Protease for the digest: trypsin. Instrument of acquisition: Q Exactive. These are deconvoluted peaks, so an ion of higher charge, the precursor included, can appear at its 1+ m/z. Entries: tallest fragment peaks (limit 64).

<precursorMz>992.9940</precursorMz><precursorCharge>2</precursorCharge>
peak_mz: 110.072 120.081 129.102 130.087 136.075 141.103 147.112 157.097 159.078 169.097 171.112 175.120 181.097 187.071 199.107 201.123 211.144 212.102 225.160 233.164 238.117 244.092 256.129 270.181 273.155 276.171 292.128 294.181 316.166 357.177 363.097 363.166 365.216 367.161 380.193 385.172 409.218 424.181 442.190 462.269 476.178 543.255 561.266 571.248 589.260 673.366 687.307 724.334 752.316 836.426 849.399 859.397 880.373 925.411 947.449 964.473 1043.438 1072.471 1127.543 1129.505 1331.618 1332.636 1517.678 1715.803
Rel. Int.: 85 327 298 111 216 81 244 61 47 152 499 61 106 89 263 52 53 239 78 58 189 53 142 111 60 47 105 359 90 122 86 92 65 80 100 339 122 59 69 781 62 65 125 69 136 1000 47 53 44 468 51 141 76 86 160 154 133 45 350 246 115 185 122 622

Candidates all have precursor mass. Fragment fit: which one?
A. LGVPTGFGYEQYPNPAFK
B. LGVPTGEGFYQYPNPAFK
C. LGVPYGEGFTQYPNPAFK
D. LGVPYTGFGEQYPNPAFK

B
Matches (b and y ions) = 11 for A, 13 for B, 10 for C and 10 for D.

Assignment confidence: almost certain, 99%
Peak assignments: [(673.366, "y6"), (462.269, "y4"), (1715.803, "y15"), (171.112, "b2"), (836.426, "y7"), (294.181, "y2"), (1127.543, "y9"), (385.172, "PTGE internal"), (120.081, "F immonium"), (129.102, "y1-H2O"), (199.107, "PT internal"), (147.112, "y1"), (212.102, "PN internal"), (136.075, "Y immonium"), (238.117, "PTG-H2O internal"), (947.449, "y8-NH3"), (964.473, "y8"), (169.097, "PA internal"), (256.129, "PTG internal"), (589.260, "PTGEGF internal"), (1517.678, "y13"), (1331.618, "y11"), (130.087, "y1-NH3"), (270.181, "b3"), (181.097, "PT-H2O internal"), (292.128, "YQ internal"), (380.193, "PNPA internal"), (316.166, "PAF internal"), (187.071, "GE internal"), (141.103, "PA-CO internal"), (442.190, "PTGEG internal"), (365.216, "y3"), (157.097, "GV internal"), (244.092, "GEG internal"), (849.399, "y15-H2O 2+"), (159.078, "TG internal"), (276.171, "y2-H2O")]